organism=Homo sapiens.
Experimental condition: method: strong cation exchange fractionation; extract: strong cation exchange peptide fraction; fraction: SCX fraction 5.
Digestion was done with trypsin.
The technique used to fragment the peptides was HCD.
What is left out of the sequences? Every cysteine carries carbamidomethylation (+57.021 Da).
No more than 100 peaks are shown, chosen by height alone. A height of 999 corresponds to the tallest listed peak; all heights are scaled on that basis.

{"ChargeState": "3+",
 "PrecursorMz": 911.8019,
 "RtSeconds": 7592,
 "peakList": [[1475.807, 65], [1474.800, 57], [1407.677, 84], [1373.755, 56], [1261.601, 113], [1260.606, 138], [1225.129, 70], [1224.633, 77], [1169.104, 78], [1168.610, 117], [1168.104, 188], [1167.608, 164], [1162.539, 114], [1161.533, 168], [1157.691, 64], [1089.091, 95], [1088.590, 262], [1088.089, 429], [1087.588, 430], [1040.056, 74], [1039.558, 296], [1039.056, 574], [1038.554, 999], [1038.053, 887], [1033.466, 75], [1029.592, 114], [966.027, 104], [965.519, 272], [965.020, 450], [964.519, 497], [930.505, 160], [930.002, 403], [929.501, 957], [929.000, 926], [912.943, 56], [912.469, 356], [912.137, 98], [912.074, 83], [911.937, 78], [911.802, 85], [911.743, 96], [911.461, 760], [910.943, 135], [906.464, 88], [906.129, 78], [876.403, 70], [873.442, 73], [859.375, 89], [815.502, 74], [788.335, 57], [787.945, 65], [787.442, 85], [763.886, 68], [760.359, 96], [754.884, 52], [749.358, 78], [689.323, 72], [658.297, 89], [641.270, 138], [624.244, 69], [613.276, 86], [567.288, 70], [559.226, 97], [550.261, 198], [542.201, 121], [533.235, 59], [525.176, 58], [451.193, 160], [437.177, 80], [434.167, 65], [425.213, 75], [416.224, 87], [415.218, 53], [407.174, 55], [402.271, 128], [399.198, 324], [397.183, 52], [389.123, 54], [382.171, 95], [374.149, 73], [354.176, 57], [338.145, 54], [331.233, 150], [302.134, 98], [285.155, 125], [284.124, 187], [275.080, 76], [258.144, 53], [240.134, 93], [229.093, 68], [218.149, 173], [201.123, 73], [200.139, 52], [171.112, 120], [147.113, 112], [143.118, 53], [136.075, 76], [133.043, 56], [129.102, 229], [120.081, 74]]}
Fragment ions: y1+ at 147.113, y2+ at 218.149, y3+ at 331.233, y4+ at 402.271, y8+ at 815.502, y10+ at 1029.592, y11+ at 1157.691, y13+ at 1373.755, y14+ at 1474.800, y15++ at 787.442, y18++ at 929.000, y19++ at 964.519, y20++ at 1038.053, y21++ at 1087.588, y22++ at 1167.608, y23++ at 1224.633, b2+ at 171.112, b3+ at 285.155, b4+ at 399.198, b5+ at 559.226, b6+ at 658.297, b8+ at 876.403, y1-H2O+ at 129.102, y2-H2O+ at 200.139, y2-NH3+ at 201.123, b4-NH3+ at 382.171, b5-NH3+ at 542.201, b6-NH3+ at 641.270, b7-NH3+ at 788.335, b8-NH3+ at 859.375, a2+ at 143.118, precursor+++ at 911.461, int. NN at 229.093, int. APA at 240.134, int. EK at 258.144, int. NC at 275.080, int. PAD at 284.124, int. NCV at 374.149, int. NNC at 389.123, int. CVF at 407.174, immonium F at 120.081, immonium C(cam) at 133.043, y15++ isotope at 787.945, precursor+++ isotope at 911.802, precursor+++ 2nd isotope at 912.137, y18++ isotope at 929.501, y18++ 2nd isotope at 930.002, y18++ 3rd isotope at 930.505, y19++ isotope at 965.020, y19++ 2nd isotope at 965.519, y19++ 3rd isotope at 966.027, y20++ isotope at 1038.554, y20++ 2nd isotope at 1039.056, y20++ 3rd isotope at 1039.558, y21++ isotope at 1088.089, y21++ 2nd isotope at 1088.590, y21++ 3rd isotope at 1089.091, y22++ isotope at 1168.104, y22++ 2nd isotope at 1168.610, y22++ 3rd isotope at 1169.104, y23++ isotope at 1225.129, y14+ isotope at 1475.807
Likeliest peptide: LGNNCVFAPADVTSEKDVQTALALAK isolated at M+1 (fairly confident)
Modifications: only the fixed ones
Elemental formula: C118H194N32O40S
Monoisotopic mass: 2731.3851 Da
Intensity explained: 79%
Backbone bonds with an ion: 17 of 25
Organism: Homo sapiens
Order not fixed by the main ion series: L1-G2, P9-D11, S14-E15, D17-V18, Q19-L22